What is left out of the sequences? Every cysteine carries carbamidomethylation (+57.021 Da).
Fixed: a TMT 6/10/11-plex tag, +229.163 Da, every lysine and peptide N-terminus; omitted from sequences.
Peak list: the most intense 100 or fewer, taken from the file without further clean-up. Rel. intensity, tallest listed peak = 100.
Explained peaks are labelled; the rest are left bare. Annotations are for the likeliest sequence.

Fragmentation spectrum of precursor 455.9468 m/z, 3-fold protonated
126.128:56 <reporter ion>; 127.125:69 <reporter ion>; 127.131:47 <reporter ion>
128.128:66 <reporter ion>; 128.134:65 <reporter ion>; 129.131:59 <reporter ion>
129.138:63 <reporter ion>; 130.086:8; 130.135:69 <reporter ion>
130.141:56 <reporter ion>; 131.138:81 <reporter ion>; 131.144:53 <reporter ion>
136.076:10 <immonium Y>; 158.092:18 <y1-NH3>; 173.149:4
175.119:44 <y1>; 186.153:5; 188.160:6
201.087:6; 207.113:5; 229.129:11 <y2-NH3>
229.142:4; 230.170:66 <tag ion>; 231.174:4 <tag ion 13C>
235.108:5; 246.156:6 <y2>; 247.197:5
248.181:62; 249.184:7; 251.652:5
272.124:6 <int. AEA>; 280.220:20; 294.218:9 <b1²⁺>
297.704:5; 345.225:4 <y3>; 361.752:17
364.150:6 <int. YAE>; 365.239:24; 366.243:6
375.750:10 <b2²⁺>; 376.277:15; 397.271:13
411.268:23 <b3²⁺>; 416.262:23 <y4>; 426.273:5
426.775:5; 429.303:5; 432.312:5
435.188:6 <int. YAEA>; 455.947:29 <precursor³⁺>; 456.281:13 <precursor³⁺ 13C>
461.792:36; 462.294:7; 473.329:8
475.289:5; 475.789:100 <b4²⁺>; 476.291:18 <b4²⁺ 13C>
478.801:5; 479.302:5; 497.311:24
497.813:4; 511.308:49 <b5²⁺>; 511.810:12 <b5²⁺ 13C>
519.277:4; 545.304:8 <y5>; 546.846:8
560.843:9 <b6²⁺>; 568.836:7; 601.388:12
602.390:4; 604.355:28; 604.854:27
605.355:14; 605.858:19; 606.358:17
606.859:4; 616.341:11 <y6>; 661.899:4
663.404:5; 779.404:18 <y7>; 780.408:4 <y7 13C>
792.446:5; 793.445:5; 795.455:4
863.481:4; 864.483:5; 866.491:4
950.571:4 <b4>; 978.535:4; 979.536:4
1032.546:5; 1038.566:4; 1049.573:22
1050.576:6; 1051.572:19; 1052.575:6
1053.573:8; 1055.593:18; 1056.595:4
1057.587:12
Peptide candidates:
* KYAEAVAR - 0.99
Mods: only the fixed ones; Chemical formula: C56[13C]8H106N14[15N]2O16; Calculated monoisotopic mass: 1364.8182 Da; Precursor error: +0.3 ppm; Share of listed intensity explained: 66%; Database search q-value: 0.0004; Source protein: Phosphoglycerate kinase 1 (Pgk1, P16617); Protein positions: 323-330; Order not fixed by the main ion series: none

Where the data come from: Material from Rattus norvegicus was analysed. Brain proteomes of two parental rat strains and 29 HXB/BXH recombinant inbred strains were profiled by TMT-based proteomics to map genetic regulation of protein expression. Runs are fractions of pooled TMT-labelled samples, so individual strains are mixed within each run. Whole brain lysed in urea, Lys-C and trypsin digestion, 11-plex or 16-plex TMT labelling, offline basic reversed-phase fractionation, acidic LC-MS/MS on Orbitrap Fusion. Experimental condition: material: whole brain. Protease for the digest: trypsin. MS/MS on Orbitrap Fusion, fragmentation by HCD.